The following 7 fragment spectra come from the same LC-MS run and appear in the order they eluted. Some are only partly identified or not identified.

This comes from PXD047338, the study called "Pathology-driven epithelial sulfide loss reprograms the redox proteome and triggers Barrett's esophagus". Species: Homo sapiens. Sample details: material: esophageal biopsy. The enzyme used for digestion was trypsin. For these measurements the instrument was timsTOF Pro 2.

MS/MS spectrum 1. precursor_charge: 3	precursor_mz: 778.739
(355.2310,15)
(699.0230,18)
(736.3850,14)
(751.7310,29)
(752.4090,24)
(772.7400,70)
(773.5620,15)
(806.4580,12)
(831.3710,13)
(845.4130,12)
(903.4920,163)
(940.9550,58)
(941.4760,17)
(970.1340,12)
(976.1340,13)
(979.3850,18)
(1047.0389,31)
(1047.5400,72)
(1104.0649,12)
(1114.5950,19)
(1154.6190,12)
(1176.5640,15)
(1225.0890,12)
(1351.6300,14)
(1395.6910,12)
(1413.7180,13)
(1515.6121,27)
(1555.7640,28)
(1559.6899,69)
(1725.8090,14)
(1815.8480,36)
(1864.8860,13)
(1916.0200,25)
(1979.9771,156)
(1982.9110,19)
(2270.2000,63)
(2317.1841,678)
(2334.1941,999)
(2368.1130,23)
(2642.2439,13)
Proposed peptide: QLIVGVNKM[Oxidation]DSTEPPYSQK[Dimethyl]R
Estimated probability: 0.35
Also possible: none found
Peak annotations: 355.2310 [b_3], 772.7400 [precursor-H2O 3+], 806.4580 [y_6], 903.4920 [y_7], 940.9550 [y_16 2+], 1047.0389 [y_18 2+], 1047.5400 [y_18 2+ iso1], 1114.5950 [b_10], 1413.7180 [b_13-H2O], 1979.9771 [y_17], 2334.1941 [precursor]

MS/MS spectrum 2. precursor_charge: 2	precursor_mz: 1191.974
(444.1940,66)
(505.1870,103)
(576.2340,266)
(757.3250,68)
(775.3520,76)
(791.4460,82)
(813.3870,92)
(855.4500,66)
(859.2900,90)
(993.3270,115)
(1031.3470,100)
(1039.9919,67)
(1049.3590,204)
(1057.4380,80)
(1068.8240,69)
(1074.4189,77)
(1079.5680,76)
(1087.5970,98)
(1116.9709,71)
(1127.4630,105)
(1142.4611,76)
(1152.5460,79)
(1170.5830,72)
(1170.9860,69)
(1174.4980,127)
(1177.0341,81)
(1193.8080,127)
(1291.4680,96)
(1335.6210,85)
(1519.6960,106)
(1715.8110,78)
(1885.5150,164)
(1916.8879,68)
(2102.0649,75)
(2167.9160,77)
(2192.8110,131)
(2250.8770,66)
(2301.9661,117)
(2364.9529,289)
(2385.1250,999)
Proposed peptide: DNLTLW[Dioxidation]TSENQGDEGDAGEGEN
Estimated probability: 0.35
Also possible: none found
Peak annotations: 505.1870 [y_5], 576.2340 [y_6], 775.3520 [b_6], 859.2900 [y_9-H2O], 1031.3470 [y_11-H2O], 1049.3590 [y_11], 1291.4680 [y_13], 2250.8770 [b_21]

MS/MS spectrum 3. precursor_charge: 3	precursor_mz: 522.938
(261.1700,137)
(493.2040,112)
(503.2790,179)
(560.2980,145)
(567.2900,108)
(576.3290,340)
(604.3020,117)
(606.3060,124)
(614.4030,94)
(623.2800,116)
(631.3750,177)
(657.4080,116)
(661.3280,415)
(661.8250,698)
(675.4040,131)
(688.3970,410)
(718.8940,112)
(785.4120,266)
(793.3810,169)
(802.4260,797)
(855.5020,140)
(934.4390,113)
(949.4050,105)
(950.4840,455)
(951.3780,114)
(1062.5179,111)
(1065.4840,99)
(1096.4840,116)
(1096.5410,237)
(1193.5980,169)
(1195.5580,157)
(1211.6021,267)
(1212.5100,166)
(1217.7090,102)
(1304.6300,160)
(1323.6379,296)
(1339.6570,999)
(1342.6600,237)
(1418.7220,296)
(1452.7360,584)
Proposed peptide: LLQDFFNGKELNK at M+1
Estimated probability: 0.40
Also possible: LLQ[Deamidated]DFFNGKELNK 0.35; LLQDFFN[Deamidated]GKELNK 0.05
Peak annotations (top candidate): 503.2790 [y_4], 606.3060 [y_10 2+], 631.3750 [y_5], 661.3280 [y_11-H2O 2+], 661.8250 [y_11-NH3 2+], 688.3970 [y_6], 785.4120 [y_7-NH3], 1193.5980 [y_10-H2O], 1211.6021 [y_10], 1339.6570 [y_11], 1452.7360 [y_12]

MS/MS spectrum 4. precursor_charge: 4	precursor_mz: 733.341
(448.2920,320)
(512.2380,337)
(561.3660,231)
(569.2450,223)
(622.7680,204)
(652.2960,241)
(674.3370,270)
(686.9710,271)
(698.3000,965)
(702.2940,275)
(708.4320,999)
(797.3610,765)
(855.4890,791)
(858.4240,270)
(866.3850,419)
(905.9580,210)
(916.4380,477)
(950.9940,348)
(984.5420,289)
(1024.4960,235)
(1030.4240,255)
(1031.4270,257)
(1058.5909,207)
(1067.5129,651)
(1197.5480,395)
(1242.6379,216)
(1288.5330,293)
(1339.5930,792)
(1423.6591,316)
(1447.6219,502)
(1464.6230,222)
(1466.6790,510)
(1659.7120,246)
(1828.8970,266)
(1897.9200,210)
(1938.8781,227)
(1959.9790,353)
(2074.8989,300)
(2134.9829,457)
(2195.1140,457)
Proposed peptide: HYGPGWVSM[Oxidation]ANAGKDTN[Deamidated]GSQFFITTVK
Estimated probability: 0.45
Also possible: HYGPGWVSM[Oxidation]ANAGKDTNGSQ[Deamidated]FFITTVK 0.40
The peaks do not settle the modification site.
From protein: Peptidyl-prolyl cis-trans isomerase B (PPIB, P23284)
Peak annotations (top candidate): 561.3660 [y_5], 698.3000 [b_6], 708.4320 [y_6], 797.3610 [b_7], 855.4890 [y_7], 858.4240 [y_24 3+], 866.3850 [b_8-H2O], 905.9580 [y_17-H2O 2+], 1031.4270 [b_9], 1067.5129 [y_20 2+], 1242.6379 [y_11], 1828.8970 [y_17]

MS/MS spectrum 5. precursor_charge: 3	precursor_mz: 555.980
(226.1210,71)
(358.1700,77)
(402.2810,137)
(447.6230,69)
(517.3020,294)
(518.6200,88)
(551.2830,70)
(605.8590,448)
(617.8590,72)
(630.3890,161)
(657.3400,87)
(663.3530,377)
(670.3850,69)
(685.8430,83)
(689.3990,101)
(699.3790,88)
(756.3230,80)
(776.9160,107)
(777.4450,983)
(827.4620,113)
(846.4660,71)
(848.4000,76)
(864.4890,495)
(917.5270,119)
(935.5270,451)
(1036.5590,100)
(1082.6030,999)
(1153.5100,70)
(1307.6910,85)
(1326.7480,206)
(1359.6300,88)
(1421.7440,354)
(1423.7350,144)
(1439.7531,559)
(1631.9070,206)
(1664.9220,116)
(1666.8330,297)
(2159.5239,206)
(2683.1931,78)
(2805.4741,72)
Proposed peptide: no reliable match

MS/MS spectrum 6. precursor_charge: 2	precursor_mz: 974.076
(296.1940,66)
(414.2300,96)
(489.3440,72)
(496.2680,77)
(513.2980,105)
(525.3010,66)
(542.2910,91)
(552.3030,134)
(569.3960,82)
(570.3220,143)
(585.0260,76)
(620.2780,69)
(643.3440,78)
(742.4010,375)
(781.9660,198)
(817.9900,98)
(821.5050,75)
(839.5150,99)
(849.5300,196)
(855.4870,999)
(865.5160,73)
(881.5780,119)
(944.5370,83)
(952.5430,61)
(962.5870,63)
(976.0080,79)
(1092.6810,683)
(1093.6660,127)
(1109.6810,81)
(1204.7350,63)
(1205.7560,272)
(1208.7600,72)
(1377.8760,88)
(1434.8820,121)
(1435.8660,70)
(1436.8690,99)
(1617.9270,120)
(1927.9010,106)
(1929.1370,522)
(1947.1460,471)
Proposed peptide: unknown

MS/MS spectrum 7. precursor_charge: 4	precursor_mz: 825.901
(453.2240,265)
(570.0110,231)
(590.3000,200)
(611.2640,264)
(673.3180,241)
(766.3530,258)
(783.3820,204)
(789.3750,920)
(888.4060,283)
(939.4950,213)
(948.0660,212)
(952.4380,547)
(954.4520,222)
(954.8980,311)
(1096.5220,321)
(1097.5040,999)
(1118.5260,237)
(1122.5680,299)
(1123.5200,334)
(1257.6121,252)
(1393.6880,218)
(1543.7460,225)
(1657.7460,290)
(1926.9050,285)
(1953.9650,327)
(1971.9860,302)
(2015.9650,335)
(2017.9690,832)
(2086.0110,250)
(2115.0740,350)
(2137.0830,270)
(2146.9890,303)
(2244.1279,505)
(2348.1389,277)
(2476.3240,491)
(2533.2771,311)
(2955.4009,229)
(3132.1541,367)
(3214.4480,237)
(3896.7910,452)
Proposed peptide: not identified